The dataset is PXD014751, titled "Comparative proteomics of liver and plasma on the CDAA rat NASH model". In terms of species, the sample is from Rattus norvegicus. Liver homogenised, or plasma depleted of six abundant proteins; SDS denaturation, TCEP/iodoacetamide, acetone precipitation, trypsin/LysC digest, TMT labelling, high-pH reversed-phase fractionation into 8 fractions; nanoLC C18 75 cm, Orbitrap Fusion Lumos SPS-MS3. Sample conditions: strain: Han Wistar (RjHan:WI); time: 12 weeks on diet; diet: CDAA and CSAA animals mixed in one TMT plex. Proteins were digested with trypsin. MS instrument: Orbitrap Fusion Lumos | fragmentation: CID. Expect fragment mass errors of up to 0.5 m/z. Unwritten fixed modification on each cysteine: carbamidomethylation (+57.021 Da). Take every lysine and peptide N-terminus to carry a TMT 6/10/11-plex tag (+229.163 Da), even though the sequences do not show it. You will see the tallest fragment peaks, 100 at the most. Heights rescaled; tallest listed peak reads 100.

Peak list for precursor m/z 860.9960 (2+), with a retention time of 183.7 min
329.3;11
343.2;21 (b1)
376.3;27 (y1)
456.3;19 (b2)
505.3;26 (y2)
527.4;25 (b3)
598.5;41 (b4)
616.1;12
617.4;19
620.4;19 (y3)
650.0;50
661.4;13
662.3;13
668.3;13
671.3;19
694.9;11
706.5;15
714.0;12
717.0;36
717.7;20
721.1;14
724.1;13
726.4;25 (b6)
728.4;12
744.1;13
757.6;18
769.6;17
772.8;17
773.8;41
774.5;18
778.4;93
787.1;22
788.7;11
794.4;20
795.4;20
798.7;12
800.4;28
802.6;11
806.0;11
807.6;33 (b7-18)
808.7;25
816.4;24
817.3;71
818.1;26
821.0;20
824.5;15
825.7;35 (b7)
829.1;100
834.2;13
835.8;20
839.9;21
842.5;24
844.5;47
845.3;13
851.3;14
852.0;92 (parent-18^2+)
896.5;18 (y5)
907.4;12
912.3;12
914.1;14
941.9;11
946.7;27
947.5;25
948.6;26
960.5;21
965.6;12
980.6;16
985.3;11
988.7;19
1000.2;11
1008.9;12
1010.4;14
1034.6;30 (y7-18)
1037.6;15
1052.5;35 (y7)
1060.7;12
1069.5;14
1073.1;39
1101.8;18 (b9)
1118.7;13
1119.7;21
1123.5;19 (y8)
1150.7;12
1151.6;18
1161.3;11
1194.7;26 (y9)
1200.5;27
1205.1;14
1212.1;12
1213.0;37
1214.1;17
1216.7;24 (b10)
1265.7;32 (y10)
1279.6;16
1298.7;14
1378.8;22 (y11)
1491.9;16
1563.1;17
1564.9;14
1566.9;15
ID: LLAAAGVEFDEK (0.99)
Modified residues: only the fixed ones
Chemical formula: C73[13C]8H131N15[15N]2O23
Monoisotopic mass: 1719.9813 Da
Error: -2.2 ppm
Matched intensity: 26%
Specificity: one end was not made by the enzyme